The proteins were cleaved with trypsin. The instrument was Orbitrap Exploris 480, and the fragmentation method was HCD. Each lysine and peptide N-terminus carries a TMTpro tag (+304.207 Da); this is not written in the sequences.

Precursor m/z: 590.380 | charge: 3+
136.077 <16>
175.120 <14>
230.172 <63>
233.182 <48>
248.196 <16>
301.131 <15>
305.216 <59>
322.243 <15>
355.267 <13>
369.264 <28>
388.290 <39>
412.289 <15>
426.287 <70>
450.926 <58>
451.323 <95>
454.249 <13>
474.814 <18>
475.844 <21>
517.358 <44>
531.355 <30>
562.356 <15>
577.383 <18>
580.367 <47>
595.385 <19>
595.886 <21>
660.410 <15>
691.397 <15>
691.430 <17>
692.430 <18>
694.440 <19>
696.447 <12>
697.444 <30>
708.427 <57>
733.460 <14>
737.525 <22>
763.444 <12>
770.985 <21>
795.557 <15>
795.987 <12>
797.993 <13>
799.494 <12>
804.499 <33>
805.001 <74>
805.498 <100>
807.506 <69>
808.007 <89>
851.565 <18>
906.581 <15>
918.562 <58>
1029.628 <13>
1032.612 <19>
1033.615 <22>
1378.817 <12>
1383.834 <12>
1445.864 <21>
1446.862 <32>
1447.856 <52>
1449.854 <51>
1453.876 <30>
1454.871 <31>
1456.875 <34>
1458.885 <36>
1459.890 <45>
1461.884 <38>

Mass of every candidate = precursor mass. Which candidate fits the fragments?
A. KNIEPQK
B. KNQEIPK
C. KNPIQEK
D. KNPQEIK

C, that is, KNPIQEK. b and y ion matches: 7 for A, 7 for B, 12 for C and 8 for D.

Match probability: 0.99
Ions assigned:
ion	m/z
y(1)	451.323
y(2)	580.367
y(3)	708.427
y(5)	918.562
y(6)	1032.612
b(1)	737.525
b(1)++	369.264
b(2)	851.565
b(2)++	426.287
b(3)++	474.814
b(4)++	531.355
b(5)++	595.385
y(2)-H2O	562.356
y(3)-NH3	691.397
cleaved tag	305.216
b(5)++ isotope	595.886
y(6) isotope	1033.615